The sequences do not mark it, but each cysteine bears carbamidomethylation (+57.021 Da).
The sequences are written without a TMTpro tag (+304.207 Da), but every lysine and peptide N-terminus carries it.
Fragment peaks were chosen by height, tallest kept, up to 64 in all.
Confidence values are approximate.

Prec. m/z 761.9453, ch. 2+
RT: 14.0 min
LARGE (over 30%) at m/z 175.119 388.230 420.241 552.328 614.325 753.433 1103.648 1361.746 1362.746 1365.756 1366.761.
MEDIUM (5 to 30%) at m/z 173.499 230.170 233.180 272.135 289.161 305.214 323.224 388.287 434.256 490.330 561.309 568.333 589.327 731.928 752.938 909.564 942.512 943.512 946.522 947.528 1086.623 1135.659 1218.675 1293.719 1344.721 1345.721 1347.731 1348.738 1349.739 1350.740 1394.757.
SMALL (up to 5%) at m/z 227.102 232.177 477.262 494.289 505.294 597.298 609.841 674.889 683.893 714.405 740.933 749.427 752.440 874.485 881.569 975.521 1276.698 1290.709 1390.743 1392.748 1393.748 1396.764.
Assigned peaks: 175.119 -> y1, 289.161 -> y2, 388.230 -> y3, 614.325 -> y5, 1103.648 -> y7, 552.328 -> y7^2+, 420.241 -> b1, 477.262 -> b2, 909.564 -> b3, 1135.659 -> b5, 568.333 -> b5^2+, 674.889 -> b7^2+, 272.135 -> y2-NH3, 597.298 -> y5-NH3, 1086.623 -> y7-NH3, 881.569 -> a3, 752.938 -> parent-H2O^2+, 753.433 -> parent-NH3^2+, 305.214 -> intact tag
Proposed peptides: {"DGKPEVNR": "98%"}
Chemical formula: C53[13C]14H113N15[15N]4O20 | Monoisotopic mass: 1521.8760 Da | Precursor mass error: +0.0 ppm | Share of listed intensity explained: 41% | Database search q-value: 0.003 | Order not shown by the fragments: P4-E5

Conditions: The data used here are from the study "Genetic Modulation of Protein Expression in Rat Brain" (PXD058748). The sample under study is from Rattus norvegicus. enzyme=trypsin. Run on Orbitrap Fusion, fragmented with HCD.